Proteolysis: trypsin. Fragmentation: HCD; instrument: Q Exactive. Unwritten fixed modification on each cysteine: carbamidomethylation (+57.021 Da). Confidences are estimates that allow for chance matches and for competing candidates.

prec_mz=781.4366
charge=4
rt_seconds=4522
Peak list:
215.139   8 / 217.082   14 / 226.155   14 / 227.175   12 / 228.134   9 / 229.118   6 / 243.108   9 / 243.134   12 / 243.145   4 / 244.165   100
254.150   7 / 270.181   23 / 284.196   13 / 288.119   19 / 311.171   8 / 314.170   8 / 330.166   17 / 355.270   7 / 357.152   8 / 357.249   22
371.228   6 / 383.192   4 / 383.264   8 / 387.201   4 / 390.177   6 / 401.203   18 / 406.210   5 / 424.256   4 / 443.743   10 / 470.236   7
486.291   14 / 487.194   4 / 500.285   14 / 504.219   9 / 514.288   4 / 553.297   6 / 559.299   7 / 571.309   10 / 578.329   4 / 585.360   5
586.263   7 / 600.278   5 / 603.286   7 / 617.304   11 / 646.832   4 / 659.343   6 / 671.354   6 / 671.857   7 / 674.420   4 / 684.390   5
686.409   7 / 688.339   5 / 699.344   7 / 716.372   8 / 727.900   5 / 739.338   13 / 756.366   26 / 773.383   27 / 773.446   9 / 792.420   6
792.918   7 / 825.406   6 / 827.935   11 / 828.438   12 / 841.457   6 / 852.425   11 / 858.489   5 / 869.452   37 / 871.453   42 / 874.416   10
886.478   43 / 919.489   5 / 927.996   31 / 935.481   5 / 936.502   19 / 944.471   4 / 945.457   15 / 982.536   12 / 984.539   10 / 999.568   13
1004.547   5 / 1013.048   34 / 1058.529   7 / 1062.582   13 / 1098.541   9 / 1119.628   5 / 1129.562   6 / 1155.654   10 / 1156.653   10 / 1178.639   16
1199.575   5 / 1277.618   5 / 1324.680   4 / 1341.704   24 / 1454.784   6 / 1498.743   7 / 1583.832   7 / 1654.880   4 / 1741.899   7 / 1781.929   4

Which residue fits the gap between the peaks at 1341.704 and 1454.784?
The residue matching the gap of 113.080 is leucine or isoleucine (L/I), residue mass 113.084.

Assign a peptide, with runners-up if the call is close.
INNQFVGIIVGIISAEIYNKYSTVELPK
Reliability: very high, 99%
Alternative assignments: none close

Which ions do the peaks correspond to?
internal EI-CO 215.139, y2-H2O 226.155, internal II 227.175, b2 228.134, internal VE 229.118, internal NQ 243.108, internal EI 243.134, internal NK 243.145, y2 244.165, internal VGI 270.181, internal GII 284.196, internal SAE 288.119, internal AEI 314.170, internal TVE 330.166, internal NNQ 357.152, y3 357.249, internal GIIS 371.228, internal VGII 383.264, internal NQF 390.177, internal ISAE 401.203, internal YNK 406.210, b4 470.236, y4 486.291, internal NNQF 504.219, y5 585.360, b5-NH3 600.278, b5 617.304, y11++ 671.354, y11++ M+1 671.857, y6 686.409, b6-NH3 699.344, b6 716.372, y12++ 727.900, b7-NH3 756.366, y7 773.446, y13++ 792.420, y13++ M+1 792.918, y14++ 827.935, y14++ M+1 828.438, b8-NH3 869.452, y15++ 871.453, b8 886.478, y16++ 927.996, y8 936.502, b9-NH3 982.536, y17++ 984.539, b9 999.568, y18++ 1013.048, y19++ 1062.582, b11 1155.654, b11 M+1 1156.653, y10 1178.639, y11-NH3 1324.680, y11 1341.704, y12 1454.784, y13 1583.832, y14 1654.880, y15 1741.899

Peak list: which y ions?
y2, y3, y4, y5, y6, y7, y8, y10, y11, y12, y13, y14, y15, y16, y17, y18 and y19.

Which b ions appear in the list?
b2, b4, b5, b6, b8, b9 and b11.